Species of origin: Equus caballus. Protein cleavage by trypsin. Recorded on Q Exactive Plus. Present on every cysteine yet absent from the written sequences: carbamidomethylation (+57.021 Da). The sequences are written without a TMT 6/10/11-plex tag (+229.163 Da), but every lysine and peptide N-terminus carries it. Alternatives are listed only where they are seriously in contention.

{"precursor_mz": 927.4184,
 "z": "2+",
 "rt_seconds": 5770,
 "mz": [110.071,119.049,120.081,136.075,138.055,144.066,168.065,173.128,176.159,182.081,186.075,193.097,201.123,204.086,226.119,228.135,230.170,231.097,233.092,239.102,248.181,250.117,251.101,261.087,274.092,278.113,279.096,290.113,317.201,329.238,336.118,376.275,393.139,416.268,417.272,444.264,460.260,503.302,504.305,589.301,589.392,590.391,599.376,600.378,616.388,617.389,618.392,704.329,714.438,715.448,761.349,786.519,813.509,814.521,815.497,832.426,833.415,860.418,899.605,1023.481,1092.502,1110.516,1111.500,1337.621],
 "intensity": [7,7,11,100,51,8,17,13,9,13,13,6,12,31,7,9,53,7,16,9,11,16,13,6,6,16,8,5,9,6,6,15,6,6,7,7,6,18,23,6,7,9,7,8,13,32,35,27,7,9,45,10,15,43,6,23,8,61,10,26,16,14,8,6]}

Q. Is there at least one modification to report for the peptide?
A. Nope.

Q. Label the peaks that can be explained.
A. y1+ = 182.081, y2+ = 239.102, b2+ = 460.260, b3+ = 589.301, b4+ = 704.329, b5+ = 761.349, b6+ = 860.418, b7+ = 1023.481, b8+ = 1110.516, y3-H2O+ = 336.118, b8-H2O+ = 1092.502, a6+ = 832.426, int. NYD = 393.139, Y immonium = 136.075, whole tag = 230.170

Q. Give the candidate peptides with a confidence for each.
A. TEEDGVYSLNYDGY
P(correct): 99%

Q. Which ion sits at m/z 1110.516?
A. The ion b8+ gives the peak at m/z 1110.516; it corresponds to the first 8 residues (TEEDGVYS), charge 1+.

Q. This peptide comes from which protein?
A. Major allergen Equ c 1 (Q95182), residues 93 to 106.

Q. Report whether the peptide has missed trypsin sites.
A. Missed cleavages: none.